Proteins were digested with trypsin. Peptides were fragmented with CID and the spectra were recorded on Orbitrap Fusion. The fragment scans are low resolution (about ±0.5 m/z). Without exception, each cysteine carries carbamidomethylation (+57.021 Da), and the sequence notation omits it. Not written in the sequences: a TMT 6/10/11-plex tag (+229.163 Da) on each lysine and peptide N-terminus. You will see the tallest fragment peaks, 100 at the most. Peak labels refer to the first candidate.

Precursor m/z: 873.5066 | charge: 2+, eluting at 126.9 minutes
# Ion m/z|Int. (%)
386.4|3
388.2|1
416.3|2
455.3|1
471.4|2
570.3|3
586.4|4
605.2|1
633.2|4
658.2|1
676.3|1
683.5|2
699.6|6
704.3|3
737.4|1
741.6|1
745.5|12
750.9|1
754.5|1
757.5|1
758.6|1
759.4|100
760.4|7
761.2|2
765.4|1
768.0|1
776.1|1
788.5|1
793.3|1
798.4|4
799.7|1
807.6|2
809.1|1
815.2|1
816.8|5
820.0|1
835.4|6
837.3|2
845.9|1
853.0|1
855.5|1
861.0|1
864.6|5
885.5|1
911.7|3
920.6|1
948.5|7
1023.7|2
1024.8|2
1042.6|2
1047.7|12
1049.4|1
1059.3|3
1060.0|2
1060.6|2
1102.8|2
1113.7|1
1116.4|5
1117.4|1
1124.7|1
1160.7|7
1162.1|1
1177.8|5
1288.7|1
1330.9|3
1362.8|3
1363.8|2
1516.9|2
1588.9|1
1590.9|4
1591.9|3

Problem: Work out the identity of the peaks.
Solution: b2 416.3; y3 586.4; b4 633.2; y4 699.6; b5 704.3; b10++ 759.4; y5 798.4; b6 835.4; parent-H2O++ 864.6; y6 911.7; b7 948.5; y7-H2O 1024.8; y7 1042.6; b8 1047.7; b9 1160.7; y10 1330.9

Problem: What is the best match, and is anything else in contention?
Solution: GEGCAMLVLKPL (prob. 99%)

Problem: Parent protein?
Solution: Narbonolide/10-deoxymethynolide synthase PikA1 (PAPYR_8948, A0ABQ8U9J5), residues 9516 to 9527.

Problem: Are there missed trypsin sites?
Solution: Count: 0.

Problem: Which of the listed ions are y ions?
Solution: y3, y4, y5, y6, y7 and y10.